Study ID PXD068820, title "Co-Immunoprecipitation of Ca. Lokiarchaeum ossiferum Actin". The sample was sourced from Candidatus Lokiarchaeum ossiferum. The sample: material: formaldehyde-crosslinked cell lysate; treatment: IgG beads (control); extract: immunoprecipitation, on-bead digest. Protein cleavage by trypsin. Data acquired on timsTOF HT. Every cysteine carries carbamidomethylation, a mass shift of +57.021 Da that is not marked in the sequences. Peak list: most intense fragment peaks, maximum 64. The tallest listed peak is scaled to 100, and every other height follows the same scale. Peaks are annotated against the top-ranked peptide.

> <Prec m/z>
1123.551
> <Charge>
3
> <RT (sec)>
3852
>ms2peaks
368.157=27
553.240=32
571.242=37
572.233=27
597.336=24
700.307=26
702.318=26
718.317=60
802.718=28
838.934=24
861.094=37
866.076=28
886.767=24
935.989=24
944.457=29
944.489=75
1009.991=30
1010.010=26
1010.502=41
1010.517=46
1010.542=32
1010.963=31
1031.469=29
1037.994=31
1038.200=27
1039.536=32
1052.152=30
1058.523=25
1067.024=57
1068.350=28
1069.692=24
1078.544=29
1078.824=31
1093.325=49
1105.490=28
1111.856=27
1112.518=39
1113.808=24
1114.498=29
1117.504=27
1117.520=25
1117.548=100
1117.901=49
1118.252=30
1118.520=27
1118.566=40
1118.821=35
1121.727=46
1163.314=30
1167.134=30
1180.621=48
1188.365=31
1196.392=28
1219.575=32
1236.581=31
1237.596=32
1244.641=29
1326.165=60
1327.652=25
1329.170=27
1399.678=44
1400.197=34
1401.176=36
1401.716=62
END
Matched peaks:
368.157  b3-H2O+
553.240  b5-H2O+
571.242  b5+
700.307  b6-H2O+
718.317  b6+
838.934  y14++
944.489  y16++
1010.010  y17++
1010.517  y17++ isotope
1058.523  y18-NH3++
1067.024  y18++
1105.490  b9-H2O+
1117.548  prec-H2O+++
1219.575  b10-NH3+
1236.581  b10+
1244.641  y21++
1326.165  y22++
1399.678  y23++
Sequence: EQQNAFYEILNMPNLNEEQRN[+0.9840]GFIQSLK, low, 60%; or EQQNAFYEILNMPNLNEEQRNGFIQ[+0.9840]SLK, very low, 10%; or EQQNAFYEILNMPNLN[+0.9840]EEQRNGFIQSLK, very low, 10%; or EQQNAFYEILNMPNLNEEQ[+0.9840]RNGFIQSLK, very low, 10%
Too few site-determining ions to place the modification firmly.
Observed mass: 3367.631 Da